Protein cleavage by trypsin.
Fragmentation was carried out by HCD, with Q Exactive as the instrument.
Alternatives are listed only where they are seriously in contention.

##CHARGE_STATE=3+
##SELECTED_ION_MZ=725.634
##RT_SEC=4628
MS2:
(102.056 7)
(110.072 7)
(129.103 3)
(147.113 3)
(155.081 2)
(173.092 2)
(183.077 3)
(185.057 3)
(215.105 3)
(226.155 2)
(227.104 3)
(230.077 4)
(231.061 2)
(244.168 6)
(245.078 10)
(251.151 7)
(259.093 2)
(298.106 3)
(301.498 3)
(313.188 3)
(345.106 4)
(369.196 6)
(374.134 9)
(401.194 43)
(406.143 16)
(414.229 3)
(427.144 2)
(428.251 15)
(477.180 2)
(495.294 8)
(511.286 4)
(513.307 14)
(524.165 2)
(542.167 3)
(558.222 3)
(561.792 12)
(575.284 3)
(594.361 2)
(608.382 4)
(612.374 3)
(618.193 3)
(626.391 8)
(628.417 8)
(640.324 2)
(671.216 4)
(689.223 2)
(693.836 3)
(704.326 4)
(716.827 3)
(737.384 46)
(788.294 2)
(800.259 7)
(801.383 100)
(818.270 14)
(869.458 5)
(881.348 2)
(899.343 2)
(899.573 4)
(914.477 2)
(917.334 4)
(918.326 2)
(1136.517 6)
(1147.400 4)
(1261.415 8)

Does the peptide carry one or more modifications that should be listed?
Yes, list oxidation on M15.

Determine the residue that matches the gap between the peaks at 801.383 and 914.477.
The gap comes to 113.094. The residue that fits is leucine or isoleucine (L/I), residue mass 113.084.

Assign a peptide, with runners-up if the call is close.
#1 EADEDEEVDDNIPEM(+15.99)PSPK, probability 0.99

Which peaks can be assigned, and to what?
102.056 (a1) | 129.103 (y1-H2O) | 147.113 (y1) | 173.092 (a2) | 183.077 (b2-H2O) | 215.105 (internal VD) | 226.155 (y2-H2O) | 227.104 (internal PE) | 230.077 (internal DN) | 231.061 (internal DD) | 244.168 (y2) | 245.078 (internal DE) | 259.093 (internal EE) | 298.106 (b3-H2O) | 313.188 (y3-H2O) | 345.106 (internal DDN) | 369.196 (y7-CH4SO++) | 401.194 (y7++) | 427.144 (b4-H2O) | 428.251 (y4) | 511.286 (y5-CH4SO) | 542.167 (b5-H2O) | 558.222 (internal PEM(+15.99)PS) | 575.284 (y5) | 671.216 (b6-H2O) | 689.223 (b6) | 704.326 (y6) | 737.384 (y7-CH4SO) | 800.259 (b7-H2O) | 801.383 (y7) | 818.270 (b7) | 899.343 (b8-H2O) | 914.477 (y8) | 917.334 (b8) | 1147.400 (b10) | 1261.415 (b11)